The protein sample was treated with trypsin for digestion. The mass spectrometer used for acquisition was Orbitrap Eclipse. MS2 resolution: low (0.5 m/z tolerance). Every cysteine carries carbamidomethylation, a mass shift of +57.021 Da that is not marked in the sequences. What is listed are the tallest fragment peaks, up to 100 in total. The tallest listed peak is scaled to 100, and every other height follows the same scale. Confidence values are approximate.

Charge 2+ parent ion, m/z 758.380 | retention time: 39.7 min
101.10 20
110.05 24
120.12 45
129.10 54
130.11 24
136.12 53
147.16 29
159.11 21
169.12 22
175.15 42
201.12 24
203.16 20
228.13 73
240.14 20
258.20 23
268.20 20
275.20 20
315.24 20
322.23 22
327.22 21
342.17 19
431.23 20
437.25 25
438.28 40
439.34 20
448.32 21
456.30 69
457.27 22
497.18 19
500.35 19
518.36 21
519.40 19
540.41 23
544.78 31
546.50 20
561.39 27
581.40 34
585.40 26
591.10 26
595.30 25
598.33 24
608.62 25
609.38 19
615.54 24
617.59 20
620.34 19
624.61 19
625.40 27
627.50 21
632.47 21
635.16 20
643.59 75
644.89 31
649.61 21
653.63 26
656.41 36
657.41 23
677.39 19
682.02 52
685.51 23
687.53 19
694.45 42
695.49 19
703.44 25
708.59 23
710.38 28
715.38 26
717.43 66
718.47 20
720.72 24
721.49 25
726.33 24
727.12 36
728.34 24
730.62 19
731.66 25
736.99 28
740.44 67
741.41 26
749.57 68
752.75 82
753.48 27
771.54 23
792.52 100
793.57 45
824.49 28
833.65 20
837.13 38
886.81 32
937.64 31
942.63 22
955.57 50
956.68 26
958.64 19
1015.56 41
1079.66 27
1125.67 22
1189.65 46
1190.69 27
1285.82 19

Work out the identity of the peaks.
147.16 y1 +K | 275.20 y2 +Q | 438.28 y3 +Y | 792.52 y7 | 955.57 y8 +Y | 1189.65 y10 +SM[Oxidation] | 595.30 y10 2+ | 644.89 y11 2+ +V | 694.45 y12 2+ +V | 129.10 b2 +GA | 228.13 b3 +V | 327.22 b4 +V | 561.39 b6 +SM[Oxidation] | 258.20 y2-NH3 | 620.34 y5-H2O | 677.39 y6-H2O | 101.10 a2 | 749.57 prec-H2O 2+ | 136.12 imm. Y | 793.57 y7 13C | 956.68 y8 13C | 1190.69 y10 13C

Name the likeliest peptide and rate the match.
1. GAVVSM[Oxidation]YPGTVYQK [99%]

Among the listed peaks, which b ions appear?
b2, b3, b4 and b6.

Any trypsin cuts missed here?
No.

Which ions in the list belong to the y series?
y1, y2, y3, y7, y8, y10, y11 and y12.

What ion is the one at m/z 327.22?
m/z: 327.22 | Ion: b4 | Description: the first 4 residues (GAVV), charge 1+